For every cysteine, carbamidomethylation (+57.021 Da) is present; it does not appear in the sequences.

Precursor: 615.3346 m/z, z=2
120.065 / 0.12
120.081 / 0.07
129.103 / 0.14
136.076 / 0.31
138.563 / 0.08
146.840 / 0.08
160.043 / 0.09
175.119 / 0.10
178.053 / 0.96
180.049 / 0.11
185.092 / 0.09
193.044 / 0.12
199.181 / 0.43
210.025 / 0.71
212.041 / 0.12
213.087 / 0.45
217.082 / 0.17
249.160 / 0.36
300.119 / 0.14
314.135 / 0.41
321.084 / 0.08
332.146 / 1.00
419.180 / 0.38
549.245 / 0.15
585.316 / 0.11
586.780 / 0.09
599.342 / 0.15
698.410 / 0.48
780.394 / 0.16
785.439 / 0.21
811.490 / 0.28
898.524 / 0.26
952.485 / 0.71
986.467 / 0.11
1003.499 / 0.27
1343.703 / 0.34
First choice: LIDKEVISPDT (confident)
Calculated mass: 1228.6551 Da | Intensity explained: 48% | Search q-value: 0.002 | Source protein: NADH-cytochrome b5 reductase 3 (Cyb5r3, Q9DCN2) | Protein positions: 47-57 | Organism: Mus musculus | Peptide ends: one end was not made by the enzyme | Order taken from the database: D3-E5, P9-D10
Peak labels:
120.065,y1
185.092,internal SP
199.181,a2
213.087,internal PD
217.082,y2-H2O
300.119,internal SPD
314.135,y3-H2O
332.146,y3
419.180,y4
599.342,b5
698.410,b6
811.490,b7
898.524,b8
986.467,y9-NH3
1003.499,y9

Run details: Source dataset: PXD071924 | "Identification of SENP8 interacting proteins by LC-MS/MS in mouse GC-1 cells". Organism of origin: Mus musculus. Conditions of this sample: strain: GC-1 spermatogonial cell line; material: cell lysate; genotype: Flag-SENP8 overexpression; extract: anti-Flag immunoprecipitation, in-gel digest. The proteins had been digested by trypsin. Measured on Orbitrap Fusion Lumos. The software merged each recognised isotope cluster into one peak at charge 1.